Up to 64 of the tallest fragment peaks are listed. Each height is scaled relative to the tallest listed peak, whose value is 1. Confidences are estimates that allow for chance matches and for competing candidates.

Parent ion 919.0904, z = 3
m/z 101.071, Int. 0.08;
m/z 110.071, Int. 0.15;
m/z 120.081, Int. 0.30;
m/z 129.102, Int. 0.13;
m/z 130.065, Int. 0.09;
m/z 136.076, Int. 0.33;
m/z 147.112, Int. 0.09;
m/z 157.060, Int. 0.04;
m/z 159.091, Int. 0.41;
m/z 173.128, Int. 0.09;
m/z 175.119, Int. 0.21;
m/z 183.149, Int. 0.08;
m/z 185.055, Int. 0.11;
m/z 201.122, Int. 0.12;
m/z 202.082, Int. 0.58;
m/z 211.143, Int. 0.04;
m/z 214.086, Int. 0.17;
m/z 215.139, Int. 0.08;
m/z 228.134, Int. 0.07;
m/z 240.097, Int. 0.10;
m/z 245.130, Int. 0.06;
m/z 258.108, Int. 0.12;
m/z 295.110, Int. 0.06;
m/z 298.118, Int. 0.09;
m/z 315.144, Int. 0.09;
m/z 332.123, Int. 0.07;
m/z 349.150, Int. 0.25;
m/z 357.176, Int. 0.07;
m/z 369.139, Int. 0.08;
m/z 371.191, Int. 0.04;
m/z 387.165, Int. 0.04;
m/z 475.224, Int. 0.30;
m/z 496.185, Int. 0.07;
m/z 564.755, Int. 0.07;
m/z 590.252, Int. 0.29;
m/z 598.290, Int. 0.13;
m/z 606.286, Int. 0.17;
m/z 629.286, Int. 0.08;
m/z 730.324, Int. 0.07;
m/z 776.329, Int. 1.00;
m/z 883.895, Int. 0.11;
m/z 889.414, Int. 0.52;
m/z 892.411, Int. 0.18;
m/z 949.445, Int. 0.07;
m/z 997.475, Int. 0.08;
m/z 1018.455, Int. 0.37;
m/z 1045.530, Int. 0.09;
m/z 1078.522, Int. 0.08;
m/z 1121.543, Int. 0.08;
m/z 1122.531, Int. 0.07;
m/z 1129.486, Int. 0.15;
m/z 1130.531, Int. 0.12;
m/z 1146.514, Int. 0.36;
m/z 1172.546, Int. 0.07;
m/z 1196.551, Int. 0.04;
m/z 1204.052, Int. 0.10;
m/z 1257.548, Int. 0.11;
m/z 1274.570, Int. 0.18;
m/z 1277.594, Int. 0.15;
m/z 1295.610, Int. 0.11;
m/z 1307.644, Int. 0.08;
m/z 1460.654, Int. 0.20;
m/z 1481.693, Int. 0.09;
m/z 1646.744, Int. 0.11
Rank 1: SNFM[Oxidation]SYLIHSVWQQEIWDS[Formyl]NAR
Confidence in the match: very likely
Modified residues: oxidation on M4 and formylation on S19 | Mass error: -0.1 ppm | Cleavages seen: 14 of 21 | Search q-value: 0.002 | Order not fixed by the main ion series: S1-N2, S5-I8, S10-V11, S19-A21
Matched peaks: {"y1": 175.12, "y4": 475.22, "y5": 590.25, "y6": 776.33, "y7": 889.41, "y8": 1018.46, "y9": 1146.51, "y10": 1274.57, "y11": 1460.65, "y13": 1646.74, "y14²⁺": 892.41, "y18²⁺": 1130.53, "y19²⁺": 1204.05, "y20²⁺": 1277.59, "b2": 202.08, "b3": 349.15, "b4": 496.19, "b11": 1295.61, "b12": 1481.69, "y9-NH3": 1129.49, "y9-H2O²⁺": 564.76, "y10-NH3": 1257.55, "y14-NH3²⁺": 883.90, "y18-H2O²⁺": 1121.54, "b2-NH3": 185.06, "b3-NH3": 332.12, "int. QE-H2O": 240.10, "int. QE": 258.11, "int. FM[Oxidation]": 295.11, "int. WQ": 315.14, "int. QEI": 371.19, "Q immonium": 101.07, "H immonium": 110.07, "F immonium": 120.08, "Y immonium": 136.08, "W immonium": 159.09}

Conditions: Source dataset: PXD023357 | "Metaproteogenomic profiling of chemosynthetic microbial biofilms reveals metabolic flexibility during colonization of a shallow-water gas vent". Recorded for this sample: organism: microbial mat metagenome (Epsilon- and Gammaproteobacteria); material: filamentous microbial biofilm; setting: shallow-water marine gas vent, about 3 m depth; extract: total protein, Laemmli buffer and urea, in-gel trypsin digest; method: label-free nanoLC-MS/MS, C18, Q Exactive HF, data-dependent acquisition. Proteins were subjected to digestion with trypsin.